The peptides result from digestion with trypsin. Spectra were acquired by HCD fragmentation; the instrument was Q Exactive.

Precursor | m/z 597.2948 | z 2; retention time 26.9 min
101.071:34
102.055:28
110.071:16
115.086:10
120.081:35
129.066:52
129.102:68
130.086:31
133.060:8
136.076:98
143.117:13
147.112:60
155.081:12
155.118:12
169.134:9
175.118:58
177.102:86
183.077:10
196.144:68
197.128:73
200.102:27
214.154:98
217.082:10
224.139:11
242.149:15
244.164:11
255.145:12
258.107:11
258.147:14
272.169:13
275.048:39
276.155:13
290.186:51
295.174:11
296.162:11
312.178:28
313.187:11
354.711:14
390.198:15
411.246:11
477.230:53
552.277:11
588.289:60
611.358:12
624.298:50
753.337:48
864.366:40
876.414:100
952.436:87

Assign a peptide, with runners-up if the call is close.
1. QIAQEFSNEK (prob. 0.99)

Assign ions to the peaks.
147.11: y1+ | 276.16: y2+ | 390.20: y3+ | 477.23: y4+ | 624.30: y5+ | 753.34: y6+ | 952.44: y8+ | 242.15: b2+ | 313.19: b3+ | 129.10: y1-H2O+ | 130.09: y1-NH3+ | 258.15: y2-H2O+ | 864.37: y7-NH3+ | 224.14: b2-H2O+ | 295.17: b3-H2O+ | 296.16: b3-NH3+ | 552.28: b5-H2O+ | 101.07: a1+ | 214.15: a2+ | 588.29: precursor-H2O++ | 200.10: int AQ | 258.11: int QE | 102.06: imm(E) | 120.08: imm(F)

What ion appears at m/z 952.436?
What appears at m/z 952.436 is y8+, namely the last 8 residues (AQEFSNEK), charge 1+.

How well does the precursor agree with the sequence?
The theoretical value, m/z 597.2935, yields a relative error of +2.2 ppm.